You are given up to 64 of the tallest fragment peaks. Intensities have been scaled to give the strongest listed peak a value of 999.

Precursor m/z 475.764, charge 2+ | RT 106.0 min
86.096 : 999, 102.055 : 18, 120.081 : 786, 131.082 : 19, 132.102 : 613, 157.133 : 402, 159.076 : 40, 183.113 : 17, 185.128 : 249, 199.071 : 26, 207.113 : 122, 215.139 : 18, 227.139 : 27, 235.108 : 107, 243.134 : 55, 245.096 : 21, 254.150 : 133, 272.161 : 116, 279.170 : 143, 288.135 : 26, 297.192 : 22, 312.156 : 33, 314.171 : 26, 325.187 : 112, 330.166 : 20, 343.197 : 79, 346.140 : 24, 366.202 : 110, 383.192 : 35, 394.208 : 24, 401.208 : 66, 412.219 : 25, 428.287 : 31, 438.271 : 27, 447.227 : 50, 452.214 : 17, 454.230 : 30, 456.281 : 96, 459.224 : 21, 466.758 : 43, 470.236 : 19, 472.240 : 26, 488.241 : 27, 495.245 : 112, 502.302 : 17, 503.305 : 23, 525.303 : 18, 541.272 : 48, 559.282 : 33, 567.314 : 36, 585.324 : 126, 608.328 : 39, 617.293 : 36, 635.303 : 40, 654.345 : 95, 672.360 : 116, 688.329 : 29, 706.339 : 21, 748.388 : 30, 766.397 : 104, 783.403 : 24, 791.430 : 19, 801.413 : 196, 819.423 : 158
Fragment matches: 132.102: y1, 279.170: y2, 366.202: y3, 495.245: y4, 608.328: y5, 766.397: y7, 185.128: b2, 272.161: b3, 343.197: b4, 456.281: b5, 585.324: b6, 672.360: b7, 819.423: b8, 748.388: y7-18, 254.150: b3-18, 325.187: b4-18, 438.271: b5-18, 567.314: b6-18, 654.345: b7-18, 801.413: b8-18, 157.133: a2, 428.287: a5, 791.430: a8, 466.758: precursor-18^2, 131.082: int(SA-28), 159.076: int(SA), 207.113: int(SF-28), 215.139: int(LE-28), 235.108: int(SF), 243.134: int(LE), 312.156: int(LES-18), 314.171: int(ALE), 330.166: int(LES), 86.096: imm L/I, 102.055: imm E, 120.081: imm F
Assignment: ALSALESFL
How sure: near certain
Other contenders: none found
Formula: C44H71N9O14; Share of listed intensity explained: 87%; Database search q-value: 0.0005; Species: Homo sapiens; Measured neutral mass: 949.513 Da

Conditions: The sample was obtained from Homo sapiens. Conditions of this sample: run type: fraction series; strain: SK-N-MC expressing HLA-A*02:01; material: cells; health: Ewing sarcoma; treatment: interferon gamma; dose: 100 IU/mL; time: 24 h; extract: HLA class I peptides (bb7.2 immunoprecipitation); fraction: 9. Digestion enzyme: none used. Instrument and fragmentation method: Orbitrap Fusion, HCD.